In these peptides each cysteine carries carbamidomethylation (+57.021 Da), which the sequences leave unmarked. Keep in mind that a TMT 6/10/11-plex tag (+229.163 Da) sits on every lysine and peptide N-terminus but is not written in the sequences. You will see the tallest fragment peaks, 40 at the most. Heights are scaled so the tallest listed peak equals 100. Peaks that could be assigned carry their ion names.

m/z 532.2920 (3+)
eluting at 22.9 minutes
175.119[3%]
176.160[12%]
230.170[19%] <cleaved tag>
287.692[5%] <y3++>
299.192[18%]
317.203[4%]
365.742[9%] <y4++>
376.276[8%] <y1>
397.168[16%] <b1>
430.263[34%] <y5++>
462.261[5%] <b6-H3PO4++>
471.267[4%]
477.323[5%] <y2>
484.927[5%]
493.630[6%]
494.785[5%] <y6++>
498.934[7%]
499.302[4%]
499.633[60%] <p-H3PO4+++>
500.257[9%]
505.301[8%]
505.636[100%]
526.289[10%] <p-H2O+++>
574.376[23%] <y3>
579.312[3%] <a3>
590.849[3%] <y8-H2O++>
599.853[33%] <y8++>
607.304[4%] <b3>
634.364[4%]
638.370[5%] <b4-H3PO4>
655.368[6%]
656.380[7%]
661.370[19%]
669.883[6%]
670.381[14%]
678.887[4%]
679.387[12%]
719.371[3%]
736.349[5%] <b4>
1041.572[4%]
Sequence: S(ph)PLEERPTK
Match confidence: 99%
Elemental formula: C61[13C]8H118N15[15N]2O23P
Intensity explained: 49%
Bonds covered: 7 of 8
Source protein: Pre-mRNA-splicing factor CWC22 homolog (cwc22, Q08C72)
Precursor neutral mass: 1593.854 Da

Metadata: The sample material stems from Danio rerio. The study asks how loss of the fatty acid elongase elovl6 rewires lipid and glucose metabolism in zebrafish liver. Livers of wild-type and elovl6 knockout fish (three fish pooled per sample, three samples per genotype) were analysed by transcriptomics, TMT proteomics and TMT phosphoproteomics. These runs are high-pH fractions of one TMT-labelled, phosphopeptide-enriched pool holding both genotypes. Sample details: material: liver; extract: IMAC phosphopeptide enrichment; tmt mix: wild type and elovl6 knockout livers. The proteins were cleaved with trypsin. Fragmentation: HCD; instrument: Q Exactive Plus.